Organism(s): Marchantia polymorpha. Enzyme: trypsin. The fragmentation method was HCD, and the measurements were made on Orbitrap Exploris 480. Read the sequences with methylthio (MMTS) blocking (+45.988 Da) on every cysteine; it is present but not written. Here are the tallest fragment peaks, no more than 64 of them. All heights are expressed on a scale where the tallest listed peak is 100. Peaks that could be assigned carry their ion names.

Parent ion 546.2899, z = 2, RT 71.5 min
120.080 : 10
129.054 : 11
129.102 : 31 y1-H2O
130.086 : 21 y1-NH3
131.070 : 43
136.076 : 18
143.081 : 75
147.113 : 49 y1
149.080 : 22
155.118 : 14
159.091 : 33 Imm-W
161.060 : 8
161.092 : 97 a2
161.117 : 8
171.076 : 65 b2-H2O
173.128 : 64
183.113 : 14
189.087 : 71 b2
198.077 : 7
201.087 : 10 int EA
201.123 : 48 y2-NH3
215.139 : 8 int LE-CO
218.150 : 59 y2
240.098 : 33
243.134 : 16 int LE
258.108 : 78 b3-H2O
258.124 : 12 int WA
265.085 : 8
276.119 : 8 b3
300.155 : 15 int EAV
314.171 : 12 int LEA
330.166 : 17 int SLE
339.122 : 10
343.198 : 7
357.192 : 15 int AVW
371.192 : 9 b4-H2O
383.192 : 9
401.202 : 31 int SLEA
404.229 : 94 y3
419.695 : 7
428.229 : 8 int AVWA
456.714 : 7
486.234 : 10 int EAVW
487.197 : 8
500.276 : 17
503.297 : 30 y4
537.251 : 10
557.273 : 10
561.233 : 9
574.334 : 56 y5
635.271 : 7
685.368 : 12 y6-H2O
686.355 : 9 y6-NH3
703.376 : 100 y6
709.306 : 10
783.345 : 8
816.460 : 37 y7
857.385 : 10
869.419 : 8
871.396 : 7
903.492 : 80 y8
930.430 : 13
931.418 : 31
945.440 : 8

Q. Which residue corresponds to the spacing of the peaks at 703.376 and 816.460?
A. The peaks are 113.084 apart, matching leucine or isoleucine (L/I) with residue mass 113.084.

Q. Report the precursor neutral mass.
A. Evaluating 2 × (m/z − 1.00728) gives 1090.565 Da.

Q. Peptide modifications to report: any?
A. No modifications to list.

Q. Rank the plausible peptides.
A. STSLEAVWAK (very high)

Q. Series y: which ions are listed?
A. y1, y2, y3, y4, y5, y6, y7 and y8.